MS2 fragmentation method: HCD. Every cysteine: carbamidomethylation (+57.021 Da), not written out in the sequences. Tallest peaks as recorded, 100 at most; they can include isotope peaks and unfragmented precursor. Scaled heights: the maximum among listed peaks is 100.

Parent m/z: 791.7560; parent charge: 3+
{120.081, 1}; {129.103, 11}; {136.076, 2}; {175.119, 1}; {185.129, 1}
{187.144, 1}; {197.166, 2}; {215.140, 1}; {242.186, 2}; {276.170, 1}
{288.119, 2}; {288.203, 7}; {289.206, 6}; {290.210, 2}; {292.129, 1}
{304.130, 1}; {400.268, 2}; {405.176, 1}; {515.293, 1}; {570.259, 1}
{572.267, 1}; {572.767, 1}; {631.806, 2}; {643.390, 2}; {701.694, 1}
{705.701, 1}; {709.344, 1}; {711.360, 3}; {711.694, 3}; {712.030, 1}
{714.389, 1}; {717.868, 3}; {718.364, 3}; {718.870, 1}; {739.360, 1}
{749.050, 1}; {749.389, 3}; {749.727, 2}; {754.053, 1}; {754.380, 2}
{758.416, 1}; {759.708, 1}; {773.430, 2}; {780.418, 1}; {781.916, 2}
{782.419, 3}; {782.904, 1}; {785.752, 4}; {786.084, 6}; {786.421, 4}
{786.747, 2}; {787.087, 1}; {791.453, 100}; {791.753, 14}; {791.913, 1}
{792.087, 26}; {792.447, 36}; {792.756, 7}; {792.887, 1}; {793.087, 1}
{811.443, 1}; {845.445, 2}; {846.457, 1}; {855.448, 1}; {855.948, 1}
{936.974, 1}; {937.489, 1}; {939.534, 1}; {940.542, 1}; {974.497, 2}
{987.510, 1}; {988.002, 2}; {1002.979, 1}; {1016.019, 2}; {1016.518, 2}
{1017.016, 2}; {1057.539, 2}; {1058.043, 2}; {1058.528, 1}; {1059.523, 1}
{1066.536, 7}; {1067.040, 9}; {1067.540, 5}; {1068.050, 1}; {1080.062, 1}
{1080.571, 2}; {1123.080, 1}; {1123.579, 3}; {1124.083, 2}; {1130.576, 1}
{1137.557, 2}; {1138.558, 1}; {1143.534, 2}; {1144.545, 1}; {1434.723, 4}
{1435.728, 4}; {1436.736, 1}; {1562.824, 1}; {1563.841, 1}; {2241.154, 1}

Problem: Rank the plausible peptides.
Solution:
  KITGTYFKPSLYESDKDRPK (prob. 0.99)

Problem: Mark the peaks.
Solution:
imm. F: 120.081
y1-H2O: 129.103
imm. Y: 136.076
internal IT-CO: 187.144
internal IT: 215.140
b2: 242.186
internal FK: 276.170
y3: 400.268
y4: 515.293
y5: 643.390
y12-NH3^2: 709.344
y18^3: 711.360
y18^3 iso1: 711.694
y18^3 iso2: 712.030
y12^2: 717.868
y12^2 iso1: 718.364
y12^2 iso2: 718.870
y6: 758.416
y13^2: 781.916
y13^2 iso1: 782.419
precursor-H2O^3: 785.752
precursor-NH3^3: 786.084
precursor-NH3^3 iso1: 786.421
precursor^3: 791.753
precursor^3 iso1: 792.087
b7: 811.443
y7: 845.445
y14^2: 855.448
y14^2 iso1: 855.948
y15^2: 936.974
b8: 939.534
b8 iso1: 940.542
y8: 974.497
b17^2: 987.510
y17^2: 1016.019
y17^2 iso1: 1016.518
y17^2 iso2: 1017.016
y18-H2O^2: 1057.539
y18-H2O^2 iso1: 1058.043
y18^2: 1066.536
y18^2 iso1: 1067.040
y18^2 iso2: 1067.540
y18^2 iso3: 1068.050
y19^2: 1123.080
y19^2 iso1: 1123.579
y19^2 iso2: 1124.083
y9: 1137.557
y9 iso1: 1138.558
y12: 1434.723
y12 iso1: 1435.728
y12 iso2: 1436.736
y13: 1562.824